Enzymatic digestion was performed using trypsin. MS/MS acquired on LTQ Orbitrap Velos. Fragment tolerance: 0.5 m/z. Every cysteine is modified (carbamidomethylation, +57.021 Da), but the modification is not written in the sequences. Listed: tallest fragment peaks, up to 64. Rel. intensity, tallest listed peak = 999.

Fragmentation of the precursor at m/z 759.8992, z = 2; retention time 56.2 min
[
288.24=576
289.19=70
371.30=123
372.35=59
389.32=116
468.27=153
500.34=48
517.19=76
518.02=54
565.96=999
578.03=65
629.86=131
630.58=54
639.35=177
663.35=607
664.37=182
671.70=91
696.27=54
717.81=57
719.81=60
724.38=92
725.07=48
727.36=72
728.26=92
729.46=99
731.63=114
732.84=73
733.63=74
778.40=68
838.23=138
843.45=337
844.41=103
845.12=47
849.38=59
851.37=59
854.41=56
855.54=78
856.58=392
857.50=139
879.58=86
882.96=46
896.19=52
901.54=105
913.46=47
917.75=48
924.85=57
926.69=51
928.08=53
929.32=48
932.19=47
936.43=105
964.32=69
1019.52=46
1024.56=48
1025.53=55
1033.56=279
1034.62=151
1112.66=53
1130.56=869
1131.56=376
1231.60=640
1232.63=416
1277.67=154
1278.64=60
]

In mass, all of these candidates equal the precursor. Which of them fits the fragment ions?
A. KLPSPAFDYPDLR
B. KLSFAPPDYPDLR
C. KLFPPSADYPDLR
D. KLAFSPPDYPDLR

It is C, KLFPPSADYPDLR.

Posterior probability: 99%
Ion assignments: 288.24 y(2) +LR | 500.34 y(4) +PD | 663.35 y(5) +Y | 778.40 y(6) +D | 849.38 y(7) +A | 936.43 y(8) +S | 1033.56 y(9) +P | 1130.56 y(10) +P | 565.96 y(10) 2+ | 1277.67 y(11) +F | 639.35 y(11) 2+ | 389.32 b(3) +KLF | 856.58 b(8) | 1019.52 b(9) +Y | 1231.60 b(11) +PD | 1112.66 y(10)-H2O | 371.30 b(3)-H2O | 468.27 b(4)-H2O | 724.38 b(7)-NH3 | 664.37 y(5) M+1 | 857.50 b(8) M+1 | 1034.62 y(9) M+1 | 1131.56 y(10) M+1 | 1232.63 b(11) M+1 | 1278.64 y(11) M+1